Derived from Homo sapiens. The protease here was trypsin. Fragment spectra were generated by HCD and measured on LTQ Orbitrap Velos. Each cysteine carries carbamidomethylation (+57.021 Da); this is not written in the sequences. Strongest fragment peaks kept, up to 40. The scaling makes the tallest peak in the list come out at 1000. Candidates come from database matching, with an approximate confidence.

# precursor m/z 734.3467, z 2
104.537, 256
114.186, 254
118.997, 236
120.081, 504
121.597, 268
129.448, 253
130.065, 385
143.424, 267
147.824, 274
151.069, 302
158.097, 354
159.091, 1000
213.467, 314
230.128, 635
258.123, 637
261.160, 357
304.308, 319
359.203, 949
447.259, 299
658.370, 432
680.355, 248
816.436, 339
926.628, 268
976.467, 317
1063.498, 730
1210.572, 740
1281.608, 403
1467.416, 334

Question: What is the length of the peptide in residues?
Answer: 12 residues in total.

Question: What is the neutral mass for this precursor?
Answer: 1466.679 Da, the result of (m/z minus 1.00728) times 2.

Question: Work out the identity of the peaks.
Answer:
  359.203 y3
  658.370 y5
  816.436 y7
  976.467 y8
  1063.498 y9
  1210.572 y10
  1281.608 y11
  258.123 b2
  230.128 a2
  120.081 Imm-F
  159.091 Imm-W

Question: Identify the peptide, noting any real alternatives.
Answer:
1) WAFSCGTWLPSR (prob. 99%)

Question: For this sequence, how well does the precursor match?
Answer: Taking 734.3455 as the calculated m/z, the error equals +1.6 ppm.

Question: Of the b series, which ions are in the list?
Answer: b2.